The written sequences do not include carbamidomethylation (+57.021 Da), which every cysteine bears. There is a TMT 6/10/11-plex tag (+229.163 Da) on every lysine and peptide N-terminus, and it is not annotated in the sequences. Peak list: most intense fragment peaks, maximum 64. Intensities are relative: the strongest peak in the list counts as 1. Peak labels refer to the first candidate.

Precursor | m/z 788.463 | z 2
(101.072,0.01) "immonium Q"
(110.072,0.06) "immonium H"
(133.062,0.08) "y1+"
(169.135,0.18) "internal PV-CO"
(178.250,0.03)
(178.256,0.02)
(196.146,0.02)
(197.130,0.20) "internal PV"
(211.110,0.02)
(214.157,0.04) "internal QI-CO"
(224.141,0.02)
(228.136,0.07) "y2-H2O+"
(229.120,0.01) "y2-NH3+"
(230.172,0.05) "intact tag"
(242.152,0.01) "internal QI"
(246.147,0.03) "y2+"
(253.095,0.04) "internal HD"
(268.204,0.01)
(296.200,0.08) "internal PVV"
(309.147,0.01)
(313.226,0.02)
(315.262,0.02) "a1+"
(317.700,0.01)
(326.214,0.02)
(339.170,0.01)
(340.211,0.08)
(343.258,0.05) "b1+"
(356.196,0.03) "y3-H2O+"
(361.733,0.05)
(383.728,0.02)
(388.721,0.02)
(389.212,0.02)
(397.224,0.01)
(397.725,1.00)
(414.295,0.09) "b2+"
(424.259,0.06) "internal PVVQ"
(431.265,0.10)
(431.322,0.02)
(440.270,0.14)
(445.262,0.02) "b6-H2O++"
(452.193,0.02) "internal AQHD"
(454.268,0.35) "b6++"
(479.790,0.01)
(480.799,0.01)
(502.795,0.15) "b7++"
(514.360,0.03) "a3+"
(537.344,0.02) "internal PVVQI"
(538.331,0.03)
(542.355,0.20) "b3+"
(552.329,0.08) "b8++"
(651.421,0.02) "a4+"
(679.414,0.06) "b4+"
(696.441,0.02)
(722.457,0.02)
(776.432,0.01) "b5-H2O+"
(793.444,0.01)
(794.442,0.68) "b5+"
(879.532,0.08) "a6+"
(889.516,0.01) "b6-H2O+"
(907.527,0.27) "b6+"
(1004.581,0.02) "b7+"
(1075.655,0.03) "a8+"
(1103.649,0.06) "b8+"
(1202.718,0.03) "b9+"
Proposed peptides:
- IAQHDIPVVQIN: 99%
Formula: C68[13C]4H119N18[15N]O20; Monoisotopic mass: 1574.8983 Da; Protein: Hydrogenase accessory protein HypB (Dhaf_4943, B8G0K0); Position in protein: 79-90; Order not fixed by the main ion series: none

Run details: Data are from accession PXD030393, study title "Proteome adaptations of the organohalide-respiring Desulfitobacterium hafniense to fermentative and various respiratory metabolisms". The sample originates from Desulfitobacterium hafniense DCB-2. Conditions of this sample: strain: DCB-2; material: cells; extract: OFF-Gel peptide fraction; fraction: 04. Peptides were produced with trypsin as the protease. Data were collected with HCD fragmentation on Orbitrap Fusion Lumos.